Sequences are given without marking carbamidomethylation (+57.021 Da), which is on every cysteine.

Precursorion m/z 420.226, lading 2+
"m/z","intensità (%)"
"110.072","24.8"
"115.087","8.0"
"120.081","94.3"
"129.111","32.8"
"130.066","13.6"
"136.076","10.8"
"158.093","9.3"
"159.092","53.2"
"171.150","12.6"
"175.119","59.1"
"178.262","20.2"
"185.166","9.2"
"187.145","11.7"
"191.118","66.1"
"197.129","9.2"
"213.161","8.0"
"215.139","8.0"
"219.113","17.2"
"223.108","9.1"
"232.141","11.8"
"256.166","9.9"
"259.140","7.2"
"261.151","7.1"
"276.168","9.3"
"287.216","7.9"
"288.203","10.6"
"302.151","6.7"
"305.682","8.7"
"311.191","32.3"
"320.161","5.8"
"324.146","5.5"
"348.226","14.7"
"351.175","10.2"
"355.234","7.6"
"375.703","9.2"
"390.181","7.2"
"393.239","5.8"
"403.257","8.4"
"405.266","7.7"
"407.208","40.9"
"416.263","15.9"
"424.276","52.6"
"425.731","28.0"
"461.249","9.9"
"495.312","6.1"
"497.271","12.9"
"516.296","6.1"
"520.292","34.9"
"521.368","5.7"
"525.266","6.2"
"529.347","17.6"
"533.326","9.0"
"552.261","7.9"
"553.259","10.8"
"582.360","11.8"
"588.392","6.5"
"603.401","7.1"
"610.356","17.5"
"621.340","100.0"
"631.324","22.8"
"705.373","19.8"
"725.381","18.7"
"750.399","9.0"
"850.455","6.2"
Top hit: AFTLMTR (80%); else AFTIMTR (15%)
These differ only by I and L, which have the same mass.
Precursor neutral mass: 838.437 Da
Ions assigned (top candidate): 120.081 imm F | 158.093 y1-NH3 | 175.119 y1 | 187.145 internal TL-CO | 191.118 a2 | 197.129 internal TL-H2O | 215.139 internal TL | 219.113 b2 | 259.140 y2-NH3 | 276.168 y2 | 302.151 b3-H2O | 320.161 b3 | 375.703 y6-H2O++ | 390.181 y3-NH3 | 407.208 y3 | 520.292 y4 | 621.340 y5 | 750.399 y6-H2O

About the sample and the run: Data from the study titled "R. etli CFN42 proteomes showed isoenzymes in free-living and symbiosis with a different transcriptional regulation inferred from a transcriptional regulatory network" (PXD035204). Sample species: Rhizobium etli CFN 42. Experimental condition: strain: CFN42; material: free-living cells; setting: free-living culture; time: 6 h growth; medium: minimal medium with ammonium chloride and succinate. The protease here was trypsin. Acquisition details: instrument LTQ, fragmentation HCD.